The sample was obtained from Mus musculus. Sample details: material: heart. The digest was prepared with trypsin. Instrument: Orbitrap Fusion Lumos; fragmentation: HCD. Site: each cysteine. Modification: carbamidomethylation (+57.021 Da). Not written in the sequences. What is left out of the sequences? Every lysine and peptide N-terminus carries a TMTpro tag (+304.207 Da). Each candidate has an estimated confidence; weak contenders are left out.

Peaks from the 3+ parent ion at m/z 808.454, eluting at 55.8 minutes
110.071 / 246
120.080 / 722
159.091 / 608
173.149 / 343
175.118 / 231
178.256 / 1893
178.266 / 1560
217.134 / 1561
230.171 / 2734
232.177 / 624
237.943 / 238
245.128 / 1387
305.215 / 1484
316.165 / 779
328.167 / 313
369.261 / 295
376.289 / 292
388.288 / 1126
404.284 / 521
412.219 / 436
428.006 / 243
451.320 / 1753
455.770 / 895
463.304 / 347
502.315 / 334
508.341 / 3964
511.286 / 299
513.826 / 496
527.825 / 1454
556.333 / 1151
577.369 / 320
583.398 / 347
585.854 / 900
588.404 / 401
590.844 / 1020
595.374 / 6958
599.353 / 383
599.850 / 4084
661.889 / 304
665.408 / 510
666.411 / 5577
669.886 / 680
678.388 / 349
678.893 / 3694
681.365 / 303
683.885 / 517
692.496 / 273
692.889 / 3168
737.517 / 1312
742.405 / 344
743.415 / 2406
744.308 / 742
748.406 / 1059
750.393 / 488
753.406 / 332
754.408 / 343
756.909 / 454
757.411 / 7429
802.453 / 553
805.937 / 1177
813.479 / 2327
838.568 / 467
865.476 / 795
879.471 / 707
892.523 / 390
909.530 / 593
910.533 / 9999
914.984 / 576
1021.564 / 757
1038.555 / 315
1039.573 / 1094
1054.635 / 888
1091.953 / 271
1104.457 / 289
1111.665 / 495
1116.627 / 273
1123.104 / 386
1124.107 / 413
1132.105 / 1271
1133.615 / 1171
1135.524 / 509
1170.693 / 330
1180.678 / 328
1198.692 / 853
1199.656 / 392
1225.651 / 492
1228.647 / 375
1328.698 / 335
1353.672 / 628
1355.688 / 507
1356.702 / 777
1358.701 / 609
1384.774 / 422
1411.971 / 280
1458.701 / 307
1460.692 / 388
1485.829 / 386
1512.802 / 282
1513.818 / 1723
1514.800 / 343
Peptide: KTSEGSWEPFASGK
How sure: 99%
Molecular formula: C91[13C]21H174N20[15N]6O32; Theoretical neutral mass: 2422.3314 Da; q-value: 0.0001; Protein's organism: Mus musculus; Residues whose order the peaks leave open: none
Labelled peaks: immonium F 120.08 | immonium W 159.09 | int(PF-CO) 217.13 | int(PF) 245.13 | tag ion 305.22 | int(PFA) 316.17 | b(1)++ 369.26 | y(1)+ 451.32 | y(6)++ 455.77 | b(3)++ 463.30 | y(2)+ 508.34 | y(7)-H2O++ 511.29 | b(4)++ 527.83 | b(5)++ 556.33 | y(3)-H2O+ 577.37 | b(6)-H2O++ 590.84 | y(3)+ 595.37 | b(6)++ 599.85 | y(4)+ 666.41 | b(7)-H2O++ 683.89 | b(7)++ 692.89 | b(1)+ 737.52 | b(8)-H2O++ 748.41 | b(8)++ 757.41 | p-H2O+++ 802.45 | b(9)++ 805.94 | y(5)+ 813.48 | b(2)+ 838.57 | b(10)++ 879.47 | y(6)-H2O+ 892.52 | y(6)+ 910.53 | b(11)++ 914.98 | y(7)-H2O+ 1021.56 | y(7)+ 1039.57 | b(4)+ 1054.64 | b(5)+ 1111.67 | a(6)+ 1170.69 | b(6)-H2O+ 1180.68 | b(6)+ 1198.69 | y(8)+ 1225.65 | b(7)+ 1384.77 | a(8)+ 1485.83 | b(8)+ 1513.82